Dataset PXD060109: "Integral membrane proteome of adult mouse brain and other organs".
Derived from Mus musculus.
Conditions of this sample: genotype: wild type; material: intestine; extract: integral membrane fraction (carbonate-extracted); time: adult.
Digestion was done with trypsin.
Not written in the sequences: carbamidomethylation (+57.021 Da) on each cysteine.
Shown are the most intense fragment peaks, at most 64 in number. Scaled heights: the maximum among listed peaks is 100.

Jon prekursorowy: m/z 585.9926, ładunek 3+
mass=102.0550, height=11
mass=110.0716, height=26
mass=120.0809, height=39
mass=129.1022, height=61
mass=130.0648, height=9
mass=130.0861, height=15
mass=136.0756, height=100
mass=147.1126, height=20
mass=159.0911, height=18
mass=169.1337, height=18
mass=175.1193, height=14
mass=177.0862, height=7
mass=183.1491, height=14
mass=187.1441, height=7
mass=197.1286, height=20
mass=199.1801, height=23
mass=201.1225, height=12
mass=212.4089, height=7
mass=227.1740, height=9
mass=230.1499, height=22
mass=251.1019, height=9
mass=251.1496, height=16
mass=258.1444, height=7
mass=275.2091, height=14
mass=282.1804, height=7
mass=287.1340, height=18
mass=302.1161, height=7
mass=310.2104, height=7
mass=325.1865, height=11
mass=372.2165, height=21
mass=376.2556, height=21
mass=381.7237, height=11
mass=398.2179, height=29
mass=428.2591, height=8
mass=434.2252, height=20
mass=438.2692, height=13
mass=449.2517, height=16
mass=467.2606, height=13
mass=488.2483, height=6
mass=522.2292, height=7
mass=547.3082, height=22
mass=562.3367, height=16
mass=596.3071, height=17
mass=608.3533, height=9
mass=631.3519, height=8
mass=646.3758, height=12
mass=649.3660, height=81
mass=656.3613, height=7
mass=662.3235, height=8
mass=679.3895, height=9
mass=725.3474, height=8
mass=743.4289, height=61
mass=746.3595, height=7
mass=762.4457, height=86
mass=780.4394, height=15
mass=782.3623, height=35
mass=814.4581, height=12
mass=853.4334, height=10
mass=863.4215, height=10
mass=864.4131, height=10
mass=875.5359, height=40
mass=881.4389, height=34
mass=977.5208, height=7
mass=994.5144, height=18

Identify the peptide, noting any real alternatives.
(-17.03)-QNKLEEGVLLSWTKK (prob. 99%)

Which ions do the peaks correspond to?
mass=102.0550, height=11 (Imm-E)
mass=110.0716, height=26 (none)
mass=120.0809, height=39 (none)
mass=129.1022, height=61 (y(1)-H2O)
mass=130.0648, height=9 (none)
mass=130.0861, height=15 (y(1)-NH3)
mass=136.0756, height=100 (none)
mass=147.1126, height=20 (y(1))
mass=159.0911, height=18 (Imm-W)
mass=169.1337, height=18 (none)
mass=175.1193, height=14 (none)
mass=177.0862, height=7 (none)
mass=183.1491, height=14 (none)
mass=187.1441, height=7 (none)
mass=197.1286, height=20 (none)
mass=199.1801, height=23 (int(LL-CO))
mass=201.1225, height=12 (int(LS))
mass=212.4089, height=7 (none)
mass=227.1740, height=9 (int(LL))
mass=230.1499, height=22 (int(TK))
mass=251.1019, height=9 (none)
mass=251.1496, height=16 (none)
mass=258.1444, height=7 (none)
mass=275.2091, height=14 (y(2))
mass=282.1804, height=7 (none)
mass=287.1340, height=18 (none)
mass=302.1161, height=7 (none)
mass=310.2104, height=7 (none)
mass=325.1865, height=11 (y(5)++)
mass=372.2165, height=21 (none)
mass=376.2556, height=21 (y(3))
mass=381.7237, height=11 (y(6)++)
mass=398.2179, height=29 (none)
mass=428.2591, height=8 (none)
mass=434.2252, height=20 (none)
mass=438.2692, height=13 (y(7)++)
mass=449.2517, height=16 (b(4)-H2O)
mass=467.2606, height=13 (b(4))
mass=488.2483, height=6 (int(LSWT))
mass=522.2292, height=7 (none)
mass=547.3082, height=22 (none)
mass=562.3367, height=16 (y(4))
mass=596.3071, height=17 (b(5))
mass=608.3533, height=9 (none)
mass=631.3519, height=8 (y(5)-H2O)
mass=646.3758, height=12 (none)
mass=649.3660, height=81 (y(5))
mass=656.3613, height=7 (none)
mass=662.3235, height=8 (none)
mass=679.3895, height=9 (none)
mass=725.3474, height=8 (b(6))
mass=743.4289, height=61 (none)
mass=746.3595, height=7 (none)
mass=762.4457, height=86 (y(6))
mass=780.4394, height=15 (none)
mass=782.3623, height=35 (b(7))
mass=814.4581, height=12 (y(14)-NH3++)
mass=853.4334, height=10 (none)
mass=863.4215, height=10 (b(8)-H2O)
mass=864.4131, height=10 (b(8)-NH3)
mass=875.5359, height=40 (y(7))
mass=881.4389, height=34 (b(8))
mass=977.5208, height=7 (none)
mass=994.5144, height=18 (b(9))

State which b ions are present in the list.
b4, b5, b6, b7, b8 and b9.